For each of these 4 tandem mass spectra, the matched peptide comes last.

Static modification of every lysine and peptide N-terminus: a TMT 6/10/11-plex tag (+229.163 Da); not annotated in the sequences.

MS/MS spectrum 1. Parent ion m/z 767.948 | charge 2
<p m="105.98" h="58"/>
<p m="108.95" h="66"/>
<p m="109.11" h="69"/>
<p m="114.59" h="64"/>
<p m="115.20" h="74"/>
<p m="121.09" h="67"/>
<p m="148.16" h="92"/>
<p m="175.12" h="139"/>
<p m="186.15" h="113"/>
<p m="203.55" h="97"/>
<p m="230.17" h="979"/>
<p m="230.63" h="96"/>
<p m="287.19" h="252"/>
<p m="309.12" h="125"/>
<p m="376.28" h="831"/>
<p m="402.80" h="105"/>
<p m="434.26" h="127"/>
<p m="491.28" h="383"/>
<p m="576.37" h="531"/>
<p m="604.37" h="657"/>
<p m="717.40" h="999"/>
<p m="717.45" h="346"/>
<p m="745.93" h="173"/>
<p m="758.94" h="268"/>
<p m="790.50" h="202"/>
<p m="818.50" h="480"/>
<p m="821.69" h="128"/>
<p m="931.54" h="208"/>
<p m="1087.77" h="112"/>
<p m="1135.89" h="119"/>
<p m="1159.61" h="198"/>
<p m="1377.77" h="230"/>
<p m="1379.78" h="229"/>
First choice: GFGLLTPEDK
ID confidence: 99%
Matched intensity: 75%
Ions assigned:
<p m="105.98" h="58"/> (?)
<p m="108.95" h="66"/> (?)
<p m="109.11" h="69"/> (?)
<p m="114.59" h="64"/> (?)
<p m="115.20" h="74"/> (?)
<p m="121.09" h="67"/> (?)
<p m="148.16" h="92"/> (?)
<p m="175.12" h="139"/> (?)
<p m="186.15" h="113"/> (?)
<p m="203.55" h="97"/> (?)
<p m="230.17" h="979"/> (cleaved tag)
<p m="230.63" h="96"/> (?)
<p m="287.19" h="252"/> (b1)
<p m="309.12" h="125"/> (?)
<p m="376.28" h="831"/> (y1)
<p m="402.80" h="105"/> (?)
<p m="434.26" h="127"/> (b2)
<p m="491.28" h="383"/> (b3)
<p m="576.37" h="531"/> (a4)
<p m="604.37" h="657"/> (b4)
<p m="717.40" h="999"/> (y4)
<p m="717.45" h="346"/> (b5)
<p m="745.93" h="173"/> (?)
<p m="758.94" h="268"/> (p-H2O^2)
<p m="790.50" h="202"/> (a6)
<p m="818.50" h="480"/> (b6)
<p m="821.69" h="128"/> (?)
<p m="931.54" h="208"/> (y6)
<p m="1087.77" h="112"/> (?)
<p m="1135.89" h="119"/> (?)
<p m="1159.61" h="198"/> (b9)
<p m="1377.77" h="230"/> (?)
<p m="1379.78" h="229"/> (?)

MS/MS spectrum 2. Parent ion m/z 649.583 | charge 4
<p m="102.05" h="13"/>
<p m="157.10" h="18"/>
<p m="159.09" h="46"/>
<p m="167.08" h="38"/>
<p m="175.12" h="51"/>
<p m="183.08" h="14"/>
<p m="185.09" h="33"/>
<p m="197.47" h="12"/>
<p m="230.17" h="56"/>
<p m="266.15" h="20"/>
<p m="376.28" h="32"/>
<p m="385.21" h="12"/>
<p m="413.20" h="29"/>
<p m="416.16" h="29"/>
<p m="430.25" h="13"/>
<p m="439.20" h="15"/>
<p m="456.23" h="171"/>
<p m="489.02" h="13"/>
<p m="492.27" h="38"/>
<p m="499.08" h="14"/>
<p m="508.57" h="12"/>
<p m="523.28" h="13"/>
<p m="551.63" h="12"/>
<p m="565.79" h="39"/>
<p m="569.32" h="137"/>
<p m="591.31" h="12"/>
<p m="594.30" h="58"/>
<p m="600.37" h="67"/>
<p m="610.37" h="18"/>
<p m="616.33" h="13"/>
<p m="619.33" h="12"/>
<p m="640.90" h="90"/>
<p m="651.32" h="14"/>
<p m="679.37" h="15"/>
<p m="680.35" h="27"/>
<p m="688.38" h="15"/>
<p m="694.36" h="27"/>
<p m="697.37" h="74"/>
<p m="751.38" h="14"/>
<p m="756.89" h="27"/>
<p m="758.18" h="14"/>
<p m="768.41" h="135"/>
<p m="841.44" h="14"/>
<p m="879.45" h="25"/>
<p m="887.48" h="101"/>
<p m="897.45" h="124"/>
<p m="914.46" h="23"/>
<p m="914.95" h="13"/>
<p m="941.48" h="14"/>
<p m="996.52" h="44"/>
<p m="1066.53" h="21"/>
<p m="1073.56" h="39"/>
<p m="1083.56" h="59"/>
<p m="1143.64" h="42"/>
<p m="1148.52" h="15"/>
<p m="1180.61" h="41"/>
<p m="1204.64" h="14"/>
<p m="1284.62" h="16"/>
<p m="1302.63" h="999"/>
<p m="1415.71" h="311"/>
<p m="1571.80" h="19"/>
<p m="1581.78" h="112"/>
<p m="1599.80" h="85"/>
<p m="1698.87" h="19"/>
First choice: RVDSAEWGGDLPSVEAQLGSHR
ID confidence: 99%
Matched intensity: 85%; Protein match: Plectin (PLEC, A0A8I3N0L9); Residues: 617-638
Ions assigned:
<p m="102.05" h="13"/> (imm E)
<p m="157.10" h="18"/> (internal PS-CO)
<p m="159.09" h="46"/> (imm W)
<p m="167.08" h="38"/> (internal PS-H2O)
<p m="175.12" h="51"/> (y1)
<p m="183.08" h="14"/> (?)
<p m="185.09" h="33"/> (internal PS)
<p m="197.47" h="12"/> (?)
<p m="230.17" h="56"/> (cleaved tag)
<p m="266.15" h="20"/> (?)
<p m="376.28" h="32"/> (?)
<p m="385.21" h="12"/> (?)
<p m="413.20" h="29"/> (internal DLPS)
<p m="416.16" h="29"/> (internal WGGD)
<p m="430.25" h="13"/> (?)
<p m="439.20" h="15"/> (y4-NH3)
<p m="456.23" h="171"/> (y4)
<p m="489.02" h="13"/> (?)
<p m="492.27" h="38"/> (?)
<p m="499.08" h="14"/> (?)
<p m="508.57" h="12"/> (?)
<p m="523.28" h="13"/> (?)
<p m="551.63" h="12"/> (?)
<p m="565.79" h="39"/> (b8^2)
<p m="569.32" h="137"/> (y5)
<p m="591.31" h="12"/> (?)
<p m="594.30" h="58"/> (b9^2)
<p m="600.37" h="67"/> (b3)
<p m="610.37" h="18"/> (?)
<p m="616.33" h="13"/> (?)
<p m="619.33" h="12"/> (?)
<p m="640.90" h="90"/> (?)
<p m="651.32" h="14"/> (?)
<p m="679.37" h="15"/> (y6-H2O)
<p m="680.35" h="27"/> (y6-NH3)
<p m="688.38" h="15"/> (?)
<p m="694.36" h="27"/> (?)
<p m="697.37" h="74"/> (y6)
<p m="751.38" h="14"/> (y7-NH3)
<p m="756.89" h="27"/> (b12^2)
<p m="758.18" h="14"/> (?)
<p m="768.41" h="135"/> (y7)
<p m="841.44" h="14"/> (?)
<p m="879.45" h="25"/> (y8-H2O)
<p m="887.48" h="101"/> (b6)
<p m="897.45" h="124"/> (y8)
<p m="914.46" h="23"/> (b15^2)
<p m="914.95" h="13"/> (?)
<p m="941.48" h="14"/> (?)
<p m="996.52" h="44"/> (y9)
<p m="1066.53" h="21"/> (y10-NH3)
<p m="1073.56" h="39"/> (b7)
<p m="1083.56" h="59"/> (y10)
<p m="1143.64" h="42"/> (?)
<p m="1148.52" h="15"/> (?)
<p m="1180.61" h="41"/> (y11)
<p m="1204.64" h="14"/> (?)
<p m="1284.62" h="16"/> (b10-H2O)
<p m="1302.63" h="999"/> (b10)
<p m="1415.71" h="311"/> (b11)
<p m="1571.80" h="19"/> (a13)
<p m="1581.78" h="112"/> (b13-H2O)
<p m="1599.80" h="85"/> (b13)
<p m="1698.87" h="19"/> (b14)

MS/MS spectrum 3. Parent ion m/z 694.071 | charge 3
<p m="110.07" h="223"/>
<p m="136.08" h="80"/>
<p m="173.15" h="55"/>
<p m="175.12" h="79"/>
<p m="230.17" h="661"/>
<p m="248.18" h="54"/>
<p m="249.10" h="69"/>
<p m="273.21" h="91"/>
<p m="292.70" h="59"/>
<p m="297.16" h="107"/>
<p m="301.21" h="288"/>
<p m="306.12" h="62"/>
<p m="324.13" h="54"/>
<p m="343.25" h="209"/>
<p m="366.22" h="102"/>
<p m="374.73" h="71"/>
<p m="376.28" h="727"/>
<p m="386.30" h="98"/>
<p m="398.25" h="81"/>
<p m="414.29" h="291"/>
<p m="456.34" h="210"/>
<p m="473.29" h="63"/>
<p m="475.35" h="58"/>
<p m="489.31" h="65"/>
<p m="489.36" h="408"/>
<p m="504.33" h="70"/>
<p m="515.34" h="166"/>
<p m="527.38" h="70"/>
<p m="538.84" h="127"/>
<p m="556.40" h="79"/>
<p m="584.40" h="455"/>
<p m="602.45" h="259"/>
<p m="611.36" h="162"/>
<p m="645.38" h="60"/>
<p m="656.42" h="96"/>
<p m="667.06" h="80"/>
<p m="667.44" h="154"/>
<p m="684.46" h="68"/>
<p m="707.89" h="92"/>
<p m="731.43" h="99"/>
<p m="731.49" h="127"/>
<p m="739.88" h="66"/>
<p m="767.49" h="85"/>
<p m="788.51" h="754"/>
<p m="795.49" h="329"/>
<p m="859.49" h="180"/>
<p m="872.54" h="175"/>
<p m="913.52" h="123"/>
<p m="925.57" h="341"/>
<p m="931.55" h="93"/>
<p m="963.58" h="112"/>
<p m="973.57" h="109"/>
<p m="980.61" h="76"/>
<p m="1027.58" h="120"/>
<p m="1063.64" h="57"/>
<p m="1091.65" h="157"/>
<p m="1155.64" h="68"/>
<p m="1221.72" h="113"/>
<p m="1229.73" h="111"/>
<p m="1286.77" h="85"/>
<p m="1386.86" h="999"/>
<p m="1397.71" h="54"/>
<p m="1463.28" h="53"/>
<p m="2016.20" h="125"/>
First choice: LLQM[+15.9949]QPAQHGEIIK
ID confidence: 99%
Matched intensity: 58%
Ions assigned:
<p m="110.07" h="223"/> (imm H)
<p m="136.08" h="80"/> (?)
<p m="173.15" h="55"/> (?)
<p m="175.12" h="79"/> (?)
<p m="230.17" h="661"/> (cleaved tag)
<p m="248.18" h="54"/> (?)
<p m="249.10" h="69"/> (?)
<p m="273.21" h="91"/> (?)
<p m="292.70" h="59"/> (?)
<p m="297.16" h="107"/> (internal QPA)
<p m="301.21" h="288"/> (?)
<p m="306.12" h="62"/> (internal HGE-H2O)
<p m="324.13" h="54"/> (internal HGE)
<p m="343.25" h="209"/> (b1)
<p m="366.22" h="102"/> (?)
<p m="374.73" h="71"/> (?)
<p m="376.28" h="727"/> (y1)
<p m="386.30" h="98"/> (?)
<p m="398.25" h="81"/> (?)
<p m="414.29" h="291"/> (?)
<p m="456.34" h="210"/> (b2)
<p m="473.29" h="63"/> (?)
<p m="475.35" h="58"/> (?)
<p m="489.31" h="65"/> (?)
<p m="489.36" h="408"/> (y2)
<p m="504.33" h="70"/> (?)
<p m="515.34" h="166"/> (?)
<p m="527.38" h="70"/> (?)
<p m="538.84" h="127"/> (?)
<p m="556.40" h="79"/> (a3)
<p m="584.40" h="455"/> (b3)
<p m="602.45" h="259"/> (y3)
<p m="611.36" h="162"/> (y9^2)
<p m="645.38" h="60"/> (?)
<p m="656.42" h="96"/> (?)
<p m="667.06" h="80"/> (?)
<p m="667.44" h="154"/> (b4-CH4SO)
<p m="684.46" h="68"/> (?)
<p m="707.89" h="92"/> (?)
<p m="731.43" h="99"/> (b4)
<p m="731.49" h="127"/> (y4)
<p m="739.88" h="66"/> (b11^2)
<p m="767.49" h="85"/> (?)
<p m="788.51" h="754"/> (y5)
<p m="795.49" h="329"/> (b5-CH4SO)
<p m="859.49" h="180"/> (b5)
<p m="872.54" h="175"/> (?)
<p m="913.52" h="123"/> (?)
<p m="925.57" h="341"/> (y6)
<p m="931.55" h="93"/> (?)
<p m="963.58" h="112"/> (b7-CH4SO)
<p m="973.57" h="109"/> (?)
<p m="980.61" h="76"/> (?)
<p m="1027.58" h="120"/> (b7)
<p m="1063.64" h="57"/> (?)
<p m="1091.65" h="157"/> (b8-CH4SO)
<p m="1155.64" h="68"/> (b8)
<p m="1221.72" h="113"/> (y9)
<p m="1229.73" h="111"/> (?)
<p m="1286.77" h="85"/> (?)
<p m="1386.86" h="999"/> (?)
<p m="1397.71" h="54"/> (?)
<p m="1463.28" h="53"/> (?)
<p m="2016.20" h="125"/> (?)

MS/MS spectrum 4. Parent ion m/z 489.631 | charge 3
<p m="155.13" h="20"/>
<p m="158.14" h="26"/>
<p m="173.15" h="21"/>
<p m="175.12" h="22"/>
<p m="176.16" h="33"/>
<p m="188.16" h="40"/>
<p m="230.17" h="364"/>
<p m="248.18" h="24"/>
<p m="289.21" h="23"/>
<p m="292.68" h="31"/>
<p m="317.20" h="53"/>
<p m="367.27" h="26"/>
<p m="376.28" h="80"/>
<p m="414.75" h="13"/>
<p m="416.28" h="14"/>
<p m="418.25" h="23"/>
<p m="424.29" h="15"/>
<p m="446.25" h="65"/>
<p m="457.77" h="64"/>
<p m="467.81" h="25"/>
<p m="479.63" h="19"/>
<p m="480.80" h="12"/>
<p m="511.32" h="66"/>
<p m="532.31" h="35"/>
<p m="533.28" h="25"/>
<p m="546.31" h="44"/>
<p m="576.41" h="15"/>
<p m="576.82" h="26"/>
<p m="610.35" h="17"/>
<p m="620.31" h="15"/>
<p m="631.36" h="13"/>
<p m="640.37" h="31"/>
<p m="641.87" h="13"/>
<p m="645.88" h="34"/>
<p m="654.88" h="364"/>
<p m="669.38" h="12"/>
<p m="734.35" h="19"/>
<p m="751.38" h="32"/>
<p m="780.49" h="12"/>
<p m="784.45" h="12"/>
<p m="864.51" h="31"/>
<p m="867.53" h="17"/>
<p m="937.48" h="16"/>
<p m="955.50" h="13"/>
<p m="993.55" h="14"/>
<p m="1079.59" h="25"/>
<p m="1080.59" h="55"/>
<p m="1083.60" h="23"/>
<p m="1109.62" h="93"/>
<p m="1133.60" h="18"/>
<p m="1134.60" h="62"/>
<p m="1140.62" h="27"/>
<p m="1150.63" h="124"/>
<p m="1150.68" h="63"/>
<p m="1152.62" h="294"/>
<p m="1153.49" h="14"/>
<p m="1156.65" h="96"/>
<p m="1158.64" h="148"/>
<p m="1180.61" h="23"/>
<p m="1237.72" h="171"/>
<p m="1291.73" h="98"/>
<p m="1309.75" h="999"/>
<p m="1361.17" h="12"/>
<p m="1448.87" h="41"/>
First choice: SESSNKK
ID confidence: 90%
Matched intensity: 21%
Ions assigned:
<p m="155.13" h="20"/> (?)
<p m="158.14" h="26"/> (?)
<p m="173.15" h="21"/> (?)
<p m="175.12" h="22"/> (?)
<p m="176.16" h="33"/> (?)
<p m="188.16" h="40"/> (?)
<p m="230.17" h="364"/> (cleaved tag)
<p m="248.18" h="24"/> (?)
<p m="289.21" h="23"/> (a1)
<p m="292.68" h="31"/> (?)
<p m="317.20" h="53"/> (b1)
<p m="367.27" h="26"/> (y2^2)
<p m="376.28" h="80"/> (y1)
<p m="414.75" h="13"/> (?)
<p m="416.28" h="14"/> (?)
<p m="418.25" h="23"/> (a2)
<p m="424.29" h="15"/> (y3^2)
<p m="446.25" h="65"/> (b2)
<p m="457.77" h="64"/> (?)
<p m="467.81" h="25"/> (y4^2)
<p m="479.63" h="19"/> (?)
<p m="480.80" h="12"/> (?)
<p m="511.32" h="66"/> (y5^2)
<p m="532.31" h="35"/> (?)
<p m="533.28" h="25"/> (b3)
<p m="546.31" h="44"/> (b6^2)
<p m="576.41" h="15"/> (?)
<p m="576.82" h="26"/> (?)
<p m="610.35" h="17"/> (?)
<p m="620.31" h="15"/> (b4)
<p m="631.36" h="13"/> (?)
<p m="640.37" h="31"/> (?)
<p m="641.87" h="13"/> (?)
<p m="645.88" h="34"/> (?)
<p m="654.88" h="364"/> (?)
<p m="669.38" h="12"/> (?)
<p m="734.35" h="19"/> (b5)
<p m="751.38" h="32"/> (?)
<p m="780.49" h="12"/> (?)
<p m="784.45" h="12"/> (?)
<p m="864.51" h="31"/> (?)
<p m="867.53" h="17"/> (?)
<p m="937.48" h="16"/> (?)
<p m="955.50" h="13"/> (?)
<p m="993.55" h="14"/> (?)
<p m="1079.59" h="25"/> (?)
<p m="1080.59" h="55"/> (?)
<p m="1083.60" h="23"/> (?)
<p m="1109.62" h="93"/> (?)
<p m="1133.60" h="18"/> (?)
<p m="1134.60" h="62"/> (?)
<p m="1140.62" h="27"/> (?)
<p m="1150.63" h="124"/> (?)
<p m="1150.68" h="63"/> (y6)
<p m="1152.62" h="294"/> (?)
<p m="1153.49" h="14"/> (?)
<p m="1156.65" h="96"/> (?)
<p m="1158.64" h="148"/> (?)
<p m="1180.61" h="23"/> (?)
<p m="1237.72" h="171"/> (?)
<p m="1291.73" h="98"/> (?)
<p m="1309.75" h="999"/> (?)
<p m="1361.17" h="12"/> (?)
<p m="1448.87" h="41"/> (?)

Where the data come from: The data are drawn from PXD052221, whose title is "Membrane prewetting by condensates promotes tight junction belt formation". The sample comes from Canis lupus familiaris. Enzyme used for proteolysis: trypsin. The data come from Orbitrap Fusion Lumos.